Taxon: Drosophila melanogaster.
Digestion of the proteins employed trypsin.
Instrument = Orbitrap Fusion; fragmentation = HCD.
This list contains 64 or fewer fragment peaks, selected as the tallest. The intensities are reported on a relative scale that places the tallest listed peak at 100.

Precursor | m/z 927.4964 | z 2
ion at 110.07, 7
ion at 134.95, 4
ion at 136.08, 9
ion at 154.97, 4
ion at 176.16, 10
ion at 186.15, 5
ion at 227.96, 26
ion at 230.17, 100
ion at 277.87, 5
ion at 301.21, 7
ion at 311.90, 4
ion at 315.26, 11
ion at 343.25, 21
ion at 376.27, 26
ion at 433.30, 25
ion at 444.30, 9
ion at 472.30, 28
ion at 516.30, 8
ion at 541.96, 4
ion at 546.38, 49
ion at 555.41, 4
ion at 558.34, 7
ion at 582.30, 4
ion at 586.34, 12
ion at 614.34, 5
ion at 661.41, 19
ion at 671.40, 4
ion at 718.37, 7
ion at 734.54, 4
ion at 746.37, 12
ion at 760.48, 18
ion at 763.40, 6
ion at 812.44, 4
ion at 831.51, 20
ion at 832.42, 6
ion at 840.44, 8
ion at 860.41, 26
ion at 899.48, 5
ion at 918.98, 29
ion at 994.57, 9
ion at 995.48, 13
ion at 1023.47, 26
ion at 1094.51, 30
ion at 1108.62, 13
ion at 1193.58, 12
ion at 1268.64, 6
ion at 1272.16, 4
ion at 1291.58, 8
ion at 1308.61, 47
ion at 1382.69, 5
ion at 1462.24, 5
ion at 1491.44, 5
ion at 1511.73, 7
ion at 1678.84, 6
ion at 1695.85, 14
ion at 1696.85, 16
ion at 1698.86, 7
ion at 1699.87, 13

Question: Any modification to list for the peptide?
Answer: Yes. On the peptide: a TMT 6/10/11-plex tag on the N-terminus, carbamidomethylation on C4 and a TMT 6/10/11-plex tag on K12.

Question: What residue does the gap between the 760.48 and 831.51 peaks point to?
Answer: The gap comes to 71.03. The residue that fits is alanine (A), residue mass 71.04.

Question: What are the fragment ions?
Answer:
136.08: imm. Y
230.17: cleaved tag
315.26: a1
343.25: b1
376.27: y1
433.30: y2
444.30: a2
472.30: b2
546.38: y3
558.34: a3
586.34: b3
661.41: y4
718.37: a4
746.37: b4
760.48: y5
831.51: y6
832.42: a5
860.41: b5
918.98: prec-NH3++
994.57: y7
995.48: a6
1023.47: b6
1094.51: b7
1108.62: y8
1193.58: b8
1268.64: y9
1291.58: b9-NH3
1308.61: b9
1382.69: y10
1511.73: y11

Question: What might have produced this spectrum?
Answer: [TMT6plex]-LENC[Carbamidomethyl]NYAVDLGK[TMT6plex]
Assignment confidence: 99%